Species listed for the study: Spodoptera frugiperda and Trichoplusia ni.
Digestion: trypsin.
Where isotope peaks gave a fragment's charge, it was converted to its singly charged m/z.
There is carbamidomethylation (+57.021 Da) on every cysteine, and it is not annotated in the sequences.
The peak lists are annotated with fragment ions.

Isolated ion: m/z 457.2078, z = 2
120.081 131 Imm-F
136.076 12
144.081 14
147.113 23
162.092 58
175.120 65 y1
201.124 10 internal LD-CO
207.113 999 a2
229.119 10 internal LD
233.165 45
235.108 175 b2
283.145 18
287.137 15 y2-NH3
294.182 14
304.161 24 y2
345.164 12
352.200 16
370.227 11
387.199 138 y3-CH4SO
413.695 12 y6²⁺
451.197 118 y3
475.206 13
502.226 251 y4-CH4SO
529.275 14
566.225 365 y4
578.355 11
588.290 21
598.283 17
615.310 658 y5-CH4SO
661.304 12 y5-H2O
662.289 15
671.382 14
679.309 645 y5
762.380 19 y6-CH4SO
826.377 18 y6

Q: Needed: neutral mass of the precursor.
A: 912.401 Da, from (m/z − 1.00728) × 2.

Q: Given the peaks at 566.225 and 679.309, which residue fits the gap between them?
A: The spacing comes out at 113.084. That corresponds to leucine or isoleucine (L/I), residue mass 113.084.

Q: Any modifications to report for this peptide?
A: Yes. Modification list: oxidation on M5.

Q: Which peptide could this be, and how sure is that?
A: SFLDM(+15.99)ER (confidence 0.99)

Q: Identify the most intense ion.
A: m/z 207.113 is a2: the first 2 residues (SF), charge 1+, minus CO.